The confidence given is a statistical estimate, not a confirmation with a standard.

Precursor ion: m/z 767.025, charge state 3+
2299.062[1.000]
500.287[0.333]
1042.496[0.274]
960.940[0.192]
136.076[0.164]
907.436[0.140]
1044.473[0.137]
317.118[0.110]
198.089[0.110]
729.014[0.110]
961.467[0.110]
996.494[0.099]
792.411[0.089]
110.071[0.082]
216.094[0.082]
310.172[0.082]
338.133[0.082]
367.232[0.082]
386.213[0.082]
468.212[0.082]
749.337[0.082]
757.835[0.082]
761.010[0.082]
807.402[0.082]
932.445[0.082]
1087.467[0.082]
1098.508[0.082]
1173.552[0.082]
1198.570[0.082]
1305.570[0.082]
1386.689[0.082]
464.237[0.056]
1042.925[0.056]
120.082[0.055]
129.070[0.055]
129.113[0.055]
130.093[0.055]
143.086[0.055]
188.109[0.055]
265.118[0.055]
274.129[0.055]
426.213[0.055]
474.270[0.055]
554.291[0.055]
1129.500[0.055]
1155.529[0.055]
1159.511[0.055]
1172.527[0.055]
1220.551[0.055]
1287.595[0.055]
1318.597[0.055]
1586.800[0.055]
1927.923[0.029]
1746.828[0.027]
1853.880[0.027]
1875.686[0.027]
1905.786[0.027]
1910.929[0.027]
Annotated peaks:
500.287,y4
1044.473,y8
1287.595,y10
1386.689,y11
1586.800,y13
932.445,y15^2+
960.940,y16^2+
1042.496,y17^2+
729.014,y18^3+
216.094,b2
1155.529,y9-NH3
198.089,b2-H2O
761.010,parent-H2O^3+
2299.062,parent
110.071,imm. H
129.113,imm. R
136.076,imm. Y
Call: NTYGW[Trp->Kynurenin]SISVDKHDYEPLDR
Assignment confidence: less likely

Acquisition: Conditions of this sample: organism: Hordeum vulgare; strain: Golden Promise; material: embryo; extract: phosphopeptide enrichment (HAMMOC, titania). Enzyme: trypsin. Note that the instrument was TripleTOF 5600.